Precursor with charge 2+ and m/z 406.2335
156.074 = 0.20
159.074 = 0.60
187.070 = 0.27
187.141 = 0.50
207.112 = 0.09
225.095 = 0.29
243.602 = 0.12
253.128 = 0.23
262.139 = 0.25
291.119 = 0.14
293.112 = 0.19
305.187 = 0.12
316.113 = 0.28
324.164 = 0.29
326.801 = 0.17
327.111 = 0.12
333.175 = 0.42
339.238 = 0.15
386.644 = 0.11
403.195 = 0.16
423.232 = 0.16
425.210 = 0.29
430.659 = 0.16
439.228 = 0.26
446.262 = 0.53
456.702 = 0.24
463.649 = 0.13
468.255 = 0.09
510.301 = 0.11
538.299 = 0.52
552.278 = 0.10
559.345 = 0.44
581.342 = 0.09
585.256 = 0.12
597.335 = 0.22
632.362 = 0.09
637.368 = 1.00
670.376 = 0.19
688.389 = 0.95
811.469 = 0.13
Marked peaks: a2 (187.141), int. SHV (324.164), int. SHVV (423.232), b4 (439.228), y5 (510.301), b5 (538.299), y6 (597.335), b6 (637.368), p (811.469)
Call: TISHVVVG
Posterior probability: 0.90
Theoretical neutral mass: 810.4600 Da | Precursor error: -9.2 ppm | Share of listed intensity explained: 30% | Bonds covered: 5 of 7 | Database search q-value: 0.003 | Specificity: one end was not made by the enzyme

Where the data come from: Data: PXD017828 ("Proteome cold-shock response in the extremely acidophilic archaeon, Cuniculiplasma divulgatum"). Species sampled: Cuniculiplasma divulgatum. Sample conditions: strain: S5 (JCM 30642T); material: cells; medium: modified DSMZ medium 88. The peptides come from proteins digested with trypsin.